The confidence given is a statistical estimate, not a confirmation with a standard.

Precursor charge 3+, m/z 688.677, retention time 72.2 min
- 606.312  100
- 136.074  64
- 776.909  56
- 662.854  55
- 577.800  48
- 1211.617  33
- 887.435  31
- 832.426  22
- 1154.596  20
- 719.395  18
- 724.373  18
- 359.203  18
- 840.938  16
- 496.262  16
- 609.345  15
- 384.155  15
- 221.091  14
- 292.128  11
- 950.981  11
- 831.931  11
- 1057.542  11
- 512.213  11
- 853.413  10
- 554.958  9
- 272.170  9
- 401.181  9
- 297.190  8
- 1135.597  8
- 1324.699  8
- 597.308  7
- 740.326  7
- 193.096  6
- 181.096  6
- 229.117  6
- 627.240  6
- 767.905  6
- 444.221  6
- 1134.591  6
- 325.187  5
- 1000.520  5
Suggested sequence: YGYQN(deam)LIGPGLYDIHSPR (confidence 99%)
Molecular formula: C95H138N24O28
Monoisotopic mass: 2063.0112 Da
Bonds covered: 16 of 17
Measured neutral mass: 2063.009 Da
Identified fragments: 272.170 [y2], 359.203 [y3], 496.262 [y4], 609.345 [y5], 724.373 [y6], 887.435 [y7], 444.221 [y7 2+], 1000.520 [y8], 1057.542 [y9], 1154.596 [y10], 577.800 [y10 2+], 1211.617 [y11], 606.312 [y11 2+], 1324.699 [y12], 662.854 [y12 2+], 719.395 [y13 2+], 776.909 [y14 2+], 840.938 [y15 2+], 950.981 [y17 2+], 221.091 [b2], 384.155 [b3], 512.213 [b4], 627.240 [b5], 740.326 [b6], 853.413 [b7], 597.308 [y11-H2O 2+], 767.905 [y14-H2O 2+], 831.931 [y15-H2O 2+], 832.426 [y15-NH3 2+], 193.096 [a2], 229.117 [N(deam)L internal], 292.128 [YQ internal], 325.187 [IGPG internal], 136.074 [Imm-Y]

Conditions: Species listed for the study: Yarrowia lipolytica and Rhodotorula toruloides. Recorded for this sample: strain: IFO0880; material: cells; method: label-free data-dependent acquisition, Orbitrap Fusion Lumos. Digested with trypsin. The data were collected using HCD fragmentation.